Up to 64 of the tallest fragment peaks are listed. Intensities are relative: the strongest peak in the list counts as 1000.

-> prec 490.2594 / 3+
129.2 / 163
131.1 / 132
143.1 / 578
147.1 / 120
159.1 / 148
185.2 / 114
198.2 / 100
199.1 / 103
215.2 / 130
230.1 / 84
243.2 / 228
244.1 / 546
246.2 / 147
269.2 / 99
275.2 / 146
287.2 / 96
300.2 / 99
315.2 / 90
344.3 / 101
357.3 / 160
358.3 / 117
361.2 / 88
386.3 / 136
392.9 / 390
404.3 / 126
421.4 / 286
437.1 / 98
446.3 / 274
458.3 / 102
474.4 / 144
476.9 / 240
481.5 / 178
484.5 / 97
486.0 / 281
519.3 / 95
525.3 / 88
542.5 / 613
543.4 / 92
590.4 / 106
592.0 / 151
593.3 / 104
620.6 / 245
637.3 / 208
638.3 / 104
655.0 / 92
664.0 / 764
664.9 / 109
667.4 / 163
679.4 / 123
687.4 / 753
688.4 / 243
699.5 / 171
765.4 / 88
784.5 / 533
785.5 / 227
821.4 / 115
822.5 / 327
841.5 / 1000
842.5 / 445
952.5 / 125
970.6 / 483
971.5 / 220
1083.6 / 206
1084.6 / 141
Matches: {"AASGVLEGPPADEKK": 0.99}
Elemental formula: C63H105N17O23; Error: -0.4 ppm; Matched intensity: 66%; Source protein: Glucanase (Ccel_1249, B8I0N0); Taxon: Ruminiclostridium cellulolyticum; Measured neutral mass: 1467.756 Da
Peak assignments:
129.2 y1-H2O
143.1 b2
147.1 y1
230.1 b3
269.2 b4-H2O
275.2 y2
287.2 b4
344.3 y6²⁺
386.3 b5
392.9 y7²⁺
404.3 y3
421.4 y8²⁺
484.5 precursor-H2O³⁺
486.0 y9²⁺
519.3 y4
542.5 y10²⁺
590.4 y5
592.0 y11²⁺
620.6 y12²⁺
664.0 y13²⁺
667.4 b8-H2O
687.4 y6
688.4 y6 isotope
699.5 y14²⁺
784.5 y7
785.5 y7 isotope
841.5 y8
842.5 y8 isotope
970.6 y9
971.5 y9 isotope
1083.6 y10
1084.6 y10 isotope

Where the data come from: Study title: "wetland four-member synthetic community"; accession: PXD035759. Sample conditions: organism: Ruminiclostridium cellulolyticum + Desulfovibrio vulgaris + Methanospirillum hungatei + Methanosaeta concilii; strain: H10 + Hildenborough + JF-1 + GP6; material: cells (quad-culture cell pellet); medium: modified VM medium with 10 g/L cellulose. Digestion of the proteins employed trypsin. The mass spectrometer used was LTQ Orbitrap Elite, with HCD as the fragmentation method. MS2 resolution: low (0.5 m/z tolerance).